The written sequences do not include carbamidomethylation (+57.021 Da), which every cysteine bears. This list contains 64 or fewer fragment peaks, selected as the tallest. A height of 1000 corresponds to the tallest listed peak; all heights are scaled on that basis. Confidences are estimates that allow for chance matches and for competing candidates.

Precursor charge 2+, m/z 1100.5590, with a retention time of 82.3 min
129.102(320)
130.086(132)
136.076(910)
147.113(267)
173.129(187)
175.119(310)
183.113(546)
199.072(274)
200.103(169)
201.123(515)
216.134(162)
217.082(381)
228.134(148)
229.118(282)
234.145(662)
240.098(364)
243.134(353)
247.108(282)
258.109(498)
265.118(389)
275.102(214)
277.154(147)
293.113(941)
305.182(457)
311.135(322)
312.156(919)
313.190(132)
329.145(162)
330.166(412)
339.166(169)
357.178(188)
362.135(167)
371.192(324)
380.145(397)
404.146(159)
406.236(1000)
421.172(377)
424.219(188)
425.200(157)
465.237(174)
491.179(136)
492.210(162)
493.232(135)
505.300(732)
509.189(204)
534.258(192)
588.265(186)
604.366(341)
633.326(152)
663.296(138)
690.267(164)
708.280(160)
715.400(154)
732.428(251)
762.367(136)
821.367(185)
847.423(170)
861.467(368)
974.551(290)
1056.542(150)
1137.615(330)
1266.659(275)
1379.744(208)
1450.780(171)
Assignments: 147.113 [y(1)] | 234.145 [y(2)] | 305.182 [y(3)] | 505.300 [y(5)] | 604.366 [y(6)] | 732.428 [y(7)] | 861.467 [y(8)] | 974.551 [y(9)] | 1137.615 [y(10)] | 1266.659 [y(11)] | 1379.744 [y(12)] | 1450.780 [y(13)] | 201.123 [b(2)] | 330.166 [b(3)] | 493.232 [b(4)] | 821.367 [b(7)] | 129.102 [y(1)-H2O] | 130.086 [y(1)-NH3] | 216.134 [y(2)-H2O] | 715.400 [y(7)-NH3] | 183.113 [b(2)-H2O] | 312.156 [b(3)-H2O] | 173.129 [a(2)] | 465.237 [a(4)] | 199.072 [internal SE-H2O] | 200.103 [internal QA] | 217.082 [internal SE] | 228.134 [internal QV] | 240.098 [internal EQ-H2O] | 243.134 [internal LE] | 258.109 [internal EQ] | 265.118 [internal EY-CO] | 275.102 [internal EY-H2O] | 277.154 [internal YL] | 293.113 [internal EY] | 311.135 [internal EQA-H2O] | 313.190 [internal QAL] | 329.145 [internal EQA] | 339.166 [internal EQV-H2O] | 357.178 [internal EQV] | 362.135 [internal SEY-H2O] | 371.192 [internal LEQ] | 380.145 [internal SEY] | 421.172 [internal YEQ] | 492.210 [internal YEQA] | 509.189 [internal SEYE] | 534.258 [internal YLEQ] | 136.076 [immonium Y]
Best candidate: LSEYEQALEYLEQVVTASK (firm)
Formula: C98H154N22O35
Monoisotopic mass: 2199.0947 Da
Precursor mass error: +4.0 ppm
Protein: TPR domain protein (TDE_2297, Q73KC1)
Observed mass: 2199.103 Da
Residues whose order the peaks leave open: L1-S2, E5-Q6, V15-T16

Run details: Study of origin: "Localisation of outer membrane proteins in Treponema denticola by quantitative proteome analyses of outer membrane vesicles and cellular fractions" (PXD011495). organism=Treponema denticola ATCC 35405. Conditions of this sample: strain: ATCC 35405. Digestion was done with trypsin. Which instrument and fragmentation? Q Exactive and HCD.